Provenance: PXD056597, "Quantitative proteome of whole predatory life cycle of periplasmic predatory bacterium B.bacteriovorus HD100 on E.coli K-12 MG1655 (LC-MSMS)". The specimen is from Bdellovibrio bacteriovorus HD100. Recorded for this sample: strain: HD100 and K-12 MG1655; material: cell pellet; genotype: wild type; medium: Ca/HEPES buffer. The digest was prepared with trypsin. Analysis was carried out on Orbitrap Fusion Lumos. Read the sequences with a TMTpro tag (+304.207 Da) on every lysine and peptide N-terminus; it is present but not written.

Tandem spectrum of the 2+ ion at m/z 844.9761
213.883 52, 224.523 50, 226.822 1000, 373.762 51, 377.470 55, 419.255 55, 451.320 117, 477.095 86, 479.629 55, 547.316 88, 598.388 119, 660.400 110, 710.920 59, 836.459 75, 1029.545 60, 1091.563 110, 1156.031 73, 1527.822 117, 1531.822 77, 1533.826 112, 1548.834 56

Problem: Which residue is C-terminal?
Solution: Lysine, i.e. K.

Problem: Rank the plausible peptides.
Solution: NQITSQDFK (99%)

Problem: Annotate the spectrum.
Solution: b1 419.255, y1 451.320, b2 547.316, y2 598.388, b3 660.400, prec-NH3^2+ 836.459, y6 1029.545, b7 1091.563

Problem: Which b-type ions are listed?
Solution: b1, b2, b3 and b7.

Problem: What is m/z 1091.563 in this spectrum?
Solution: The peak at m/z 1091.563 is b7: the first 7 residues (NQITSQD), charge 1+.

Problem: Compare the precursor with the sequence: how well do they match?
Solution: Compared with the calculated m/z (844.9768), the error amounts to -0.8 ppm.

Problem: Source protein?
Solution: Putative solute-binding periplasmic protein of ABC transport (ssuA, Q6MJM3), residues 278 to 286.